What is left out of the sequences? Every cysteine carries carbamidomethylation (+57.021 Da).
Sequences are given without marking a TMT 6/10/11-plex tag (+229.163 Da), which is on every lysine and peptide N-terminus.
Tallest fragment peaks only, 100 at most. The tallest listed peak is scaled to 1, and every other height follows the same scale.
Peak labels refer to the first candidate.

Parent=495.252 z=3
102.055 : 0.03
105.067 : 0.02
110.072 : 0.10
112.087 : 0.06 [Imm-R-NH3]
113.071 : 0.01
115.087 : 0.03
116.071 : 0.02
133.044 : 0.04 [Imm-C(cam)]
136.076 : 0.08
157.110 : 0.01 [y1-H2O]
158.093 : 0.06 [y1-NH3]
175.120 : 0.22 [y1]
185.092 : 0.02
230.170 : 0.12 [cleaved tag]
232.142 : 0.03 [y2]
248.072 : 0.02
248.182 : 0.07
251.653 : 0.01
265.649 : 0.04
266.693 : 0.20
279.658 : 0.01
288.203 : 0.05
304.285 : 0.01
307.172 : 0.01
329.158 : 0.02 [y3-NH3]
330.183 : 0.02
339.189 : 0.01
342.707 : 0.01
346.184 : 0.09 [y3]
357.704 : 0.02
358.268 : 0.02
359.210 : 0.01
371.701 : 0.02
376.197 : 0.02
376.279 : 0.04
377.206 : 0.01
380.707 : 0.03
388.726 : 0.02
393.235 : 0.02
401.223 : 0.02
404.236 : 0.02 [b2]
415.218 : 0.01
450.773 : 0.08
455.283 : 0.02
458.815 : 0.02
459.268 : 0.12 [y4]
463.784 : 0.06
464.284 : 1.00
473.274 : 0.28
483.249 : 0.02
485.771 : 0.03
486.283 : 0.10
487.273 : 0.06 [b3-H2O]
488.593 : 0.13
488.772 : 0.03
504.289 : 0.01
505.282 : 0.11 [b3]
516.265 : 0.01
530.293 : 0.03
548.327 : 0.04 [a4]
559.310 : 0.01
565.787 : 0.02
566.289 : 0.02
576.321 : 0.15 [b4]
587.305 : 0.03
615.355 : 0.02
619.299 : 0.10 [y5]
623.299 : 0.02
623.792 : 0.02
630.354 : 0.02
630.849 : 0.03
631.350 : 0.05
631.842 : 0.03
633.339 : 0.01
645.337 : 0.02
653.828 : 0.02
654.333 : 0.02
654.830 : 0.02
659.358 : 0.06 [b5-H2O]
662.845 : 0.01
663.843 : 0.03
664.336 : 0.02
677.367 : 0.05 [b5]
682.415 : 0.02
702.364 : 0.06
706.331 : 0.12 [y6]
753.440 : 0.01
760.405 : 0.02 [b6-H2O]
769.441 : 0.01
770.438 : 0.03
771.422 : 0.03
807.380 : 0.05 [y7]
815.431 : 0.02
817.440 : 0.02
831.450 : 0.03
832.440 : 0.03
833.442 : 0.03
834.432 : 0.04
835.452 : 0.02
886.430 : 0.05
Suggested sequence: SSTATTSCINGR
Confidence: very high
Mods: only the fixed ones; Molecular formula: C55[13C]4H103N18[15N]O23S; Theoretical neutral mass: 1482.7299 Da; Intensity explained: 29%; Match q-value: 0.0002; Protein's organism: Rattus norvegicus; Precursor neutral mass: 1482.734 Da; Residues whose order the peaks leave open: S1-S2

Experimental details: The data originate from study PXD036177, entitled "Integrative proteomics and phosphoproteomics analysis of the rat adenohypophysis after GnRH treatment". Taxonomy: Rattus norvegicus. Sample details: material: adenohypophysis; multiplexed conditions: negative control and GnRH (gonadorelin) treated. Digestion protease: trypsin. Precursors were fragmented using HCD; instrument: Q Exactive HF.